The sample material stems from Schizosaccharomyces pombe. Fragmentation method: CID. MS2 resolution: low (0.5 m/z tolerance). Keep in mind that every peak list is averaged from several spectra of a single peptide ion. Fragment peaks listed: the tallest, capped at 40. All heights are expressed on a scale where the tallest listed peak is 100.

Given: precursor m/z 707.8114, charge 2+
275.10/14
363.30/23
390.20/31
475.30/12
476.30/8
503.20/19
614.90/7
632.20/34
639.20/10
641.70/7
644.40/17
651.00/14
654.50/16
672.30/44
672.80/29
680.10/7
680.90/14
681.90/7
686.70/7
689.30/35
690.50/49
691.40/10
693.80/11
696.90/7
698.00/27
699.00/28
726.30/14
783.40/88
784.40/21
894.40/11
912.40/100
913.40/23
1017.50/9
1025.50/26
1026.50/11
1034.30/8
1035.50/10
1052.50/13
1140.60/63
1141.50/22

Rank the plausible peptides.
NC(+57.02)DIEGSYISEK
Estimated probability: 99%

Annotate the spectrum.
363.30 y3 | 476.30 y4 | 639.20 y5 | 726.30 y6 | 783.40 y7 | 912.40 y8 | 1025.50 y9 | 1140.60 y10 | 651.00 y11²⁺ | 275.10 b2 | 390.20 b3 | 503.20 b4 | 632.20 b5 | 689.30 b6 | 1052.50 b9 | 894.40 y8-H2O | 641.70 y11-H2O²⁺ | 1034.30 b9-H2O | 1035.50 b9-NH3 | 475.30 a4 | 699.00 prec-H2O²⁺ | 784.40 y7+i | 913.40 y8+i | 1026.50 y9+i | 1141.50 y10+i